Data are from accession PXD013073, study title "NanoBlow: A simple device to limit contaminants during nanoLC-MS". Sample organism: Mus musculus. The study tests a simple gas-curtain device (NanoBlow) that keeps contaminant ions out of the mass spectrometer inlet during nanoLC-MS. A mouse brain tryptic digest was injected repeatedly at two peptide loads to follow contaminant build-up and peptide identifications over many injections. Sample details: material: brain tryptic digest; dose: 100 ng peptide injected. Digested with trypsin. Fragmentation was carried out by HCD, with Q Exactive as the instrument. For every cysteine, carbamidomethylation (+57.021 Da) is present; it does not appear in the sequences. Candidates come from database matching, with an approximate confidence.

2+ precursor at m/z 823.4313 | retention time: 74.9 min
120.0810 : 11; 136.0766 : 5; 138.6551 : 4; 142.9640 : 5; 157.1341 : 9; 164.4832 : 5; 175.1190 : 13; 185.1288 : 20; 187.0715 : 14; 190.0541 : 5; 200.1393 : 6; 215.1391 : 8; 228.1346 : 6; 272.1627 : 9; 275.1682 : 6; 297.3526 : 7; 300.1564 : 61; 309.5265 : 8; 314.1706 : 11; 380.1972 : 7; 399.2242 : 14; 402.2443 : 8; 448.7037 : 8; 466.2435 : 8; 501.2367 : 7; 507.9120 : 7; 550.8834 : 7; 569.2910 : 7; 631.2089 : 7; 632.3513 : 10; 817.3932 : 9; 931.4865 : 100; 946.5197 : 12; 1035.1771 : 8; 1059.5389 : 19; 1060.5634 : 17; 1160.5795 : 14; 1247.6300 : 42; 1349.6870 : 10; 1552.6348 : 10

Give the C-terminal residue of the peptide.
Arginine (R)

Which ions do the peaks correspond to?
157.1341: int. AI-CO
175.1190: y1
185.1288: int. AI
187.0715: b2
200.1393: int. NL-CO
228.1346: int. NL
272.1627: a3
300.1564: b3
399.2242: b4
402.2443: y3
466.2435: y8 2+
569.2910: b6-H2O
632.3513: y5
817.3932: y7-NH3
931.4865: y8
1059.5389: y9
1160.5795: y10
1247.6300: y11

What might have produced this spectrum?
  DAIVSTQPAMMVNLR, probability 99%